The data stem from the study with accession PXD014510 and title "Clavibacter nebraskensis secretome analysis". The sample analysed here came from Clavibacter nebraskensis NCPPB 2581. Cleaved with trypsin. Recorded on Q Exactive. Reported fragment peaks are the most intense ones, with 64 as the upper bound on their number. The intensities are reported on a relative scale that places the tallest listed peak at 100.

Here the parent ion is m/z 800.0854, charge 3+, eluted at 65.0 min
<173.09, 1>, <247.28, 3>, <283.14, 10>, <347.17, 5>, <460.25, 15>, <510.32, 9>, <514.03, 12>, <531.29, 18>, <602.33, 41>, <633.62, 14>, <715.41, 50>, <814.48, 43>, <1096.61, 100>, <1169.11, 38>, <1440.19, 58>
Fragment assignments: [(347.17, "y3"), (460.25, "y4"), (531.29, "y5"), (602.33, "y6"), (715.41, "y7"), (814.48, "y8"), (1096.61, "y11"), (173.09, "b2"), (283.14, "PGQ internal")]
Peptide matches: {"TAGVELTVLDSTDPGQVLAALGDR": "very likely, 90%"}
Molecular formula: C102H172N28O38 | Calculated mass: 2397.2387 Da | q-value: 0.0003 | Protein: PgiA protein (pgiA, A0AAI8ZIK9) | Order not shown by the fragments: T1-A2, G3-D13, P14-Q16, G22-R24